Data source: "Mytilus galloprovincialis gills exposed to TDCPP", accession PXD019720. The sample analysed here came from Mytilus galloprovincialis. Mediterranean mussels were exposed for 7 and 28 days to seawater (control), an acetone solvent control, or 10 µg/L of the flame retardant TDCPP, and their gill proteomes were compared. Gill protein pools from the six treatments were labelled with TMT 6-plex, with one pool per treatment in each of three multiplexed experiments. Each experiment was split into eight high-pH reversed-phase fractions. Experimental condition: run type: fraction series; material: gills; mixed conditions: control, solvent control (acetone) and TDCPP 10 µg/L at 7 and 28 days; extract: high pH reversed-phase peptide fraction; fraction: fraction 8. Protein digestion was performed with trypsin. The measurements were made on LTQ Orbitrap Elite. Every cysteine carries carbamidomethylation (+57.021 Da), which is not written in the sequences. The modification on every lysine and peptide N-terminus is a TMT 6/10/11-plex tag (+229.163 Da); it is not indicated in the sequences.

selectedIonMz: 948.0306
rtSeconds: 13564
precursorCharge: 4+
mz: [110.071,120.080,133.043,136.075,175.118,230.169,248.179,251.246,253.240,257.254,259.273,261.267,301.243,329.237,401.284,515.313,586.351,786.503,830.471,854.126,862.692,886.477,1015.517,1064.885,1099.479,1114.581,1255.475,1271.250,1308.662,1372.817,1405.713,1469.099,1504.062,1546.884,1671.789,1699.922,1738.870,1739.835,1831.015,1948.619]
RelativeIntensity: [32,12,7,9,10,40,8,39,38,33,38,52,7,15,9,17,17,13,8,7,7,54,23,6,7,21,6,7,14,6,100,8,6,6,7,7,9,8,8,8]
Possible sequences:
#1 VWAPFIAKPDILFDVNVPGHVEPCLDILR (90%)
Mods: only the fixed ones; Molecular formula: C173[13C]8H280N40[15N]2O44S; Theoretical neutral mass: 3788.0893 Da; Bond coverage: 11 of 28; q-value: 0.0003
What each peak is:
175.12,y1
401.28,y3
886.48,y7
1015.52,y8
1114.58,y9
1308.66,y11
1405.71,y12
329.24,b1
515.31,b2
586.35,b3
830.47,b5
301.24,a1
786.50,PFIAK internal
110.07,imm(H)
120.08,imm(F)
133.04,imm(C(cam))
230.17,intact tag